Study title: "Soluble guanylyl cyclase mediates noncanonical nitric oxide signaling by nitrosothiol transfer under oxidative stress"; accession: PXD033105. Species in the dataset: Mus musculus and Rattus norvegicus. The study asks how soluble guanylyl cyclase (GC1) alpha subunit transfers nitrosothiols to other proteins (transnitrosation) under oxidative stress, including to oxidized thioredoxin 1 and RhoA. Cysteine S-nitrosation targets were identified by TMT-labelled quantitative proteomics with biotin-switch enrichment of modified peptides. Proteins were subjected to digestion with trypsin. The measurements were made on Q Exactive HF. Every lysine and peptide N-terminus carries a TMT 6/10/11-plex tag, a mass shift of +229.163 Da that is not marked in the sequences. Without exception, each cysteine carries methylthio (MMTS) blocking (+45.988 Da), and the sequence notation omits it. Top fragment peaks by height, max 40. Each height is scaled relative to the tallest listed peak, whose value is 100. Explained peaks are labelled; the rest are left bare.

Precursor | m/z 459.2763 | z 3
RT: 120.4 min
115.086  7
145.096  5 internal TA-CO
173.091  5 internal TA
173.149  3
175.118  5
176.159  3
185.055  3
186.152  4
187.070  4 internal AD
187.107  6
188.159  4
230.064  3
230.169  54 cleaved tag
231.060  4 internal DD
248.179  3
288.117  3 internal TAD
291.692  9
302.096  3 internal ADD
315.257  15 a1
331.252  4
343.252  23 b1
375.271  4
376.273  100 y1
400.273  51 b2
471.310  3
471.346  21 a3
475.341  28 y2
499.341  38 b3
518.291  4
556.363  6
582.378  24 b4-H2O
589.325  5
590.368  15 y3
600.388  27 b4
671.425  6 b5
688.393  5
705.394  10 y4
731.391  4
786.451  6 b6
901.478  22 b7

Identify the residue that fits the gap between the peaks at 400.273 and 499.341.
The spacing of 99.068 matches valine (V), whose residue mass is 99.068.

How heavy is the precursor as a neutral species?
It is 1374.807 Da, since (m/z − 1.00728) × 3 gives that value.

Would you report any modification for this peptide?
No, none.

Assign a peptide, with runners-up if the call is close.
LGVTADDVK - near certain

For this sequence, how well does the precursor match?
Error in ppm: -3.9 (calculated m/z 459.2781).

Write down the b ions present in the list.
b1, b2, b3, b4, b5, b6 and b7.

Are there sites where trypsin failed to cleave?
No missed sites.

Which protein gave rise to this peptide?
Malate dehydrogenase, cytoplasmic (Mdh1, P14152, Mus musculus), residues 171 to 179 (shared; other genes: 1).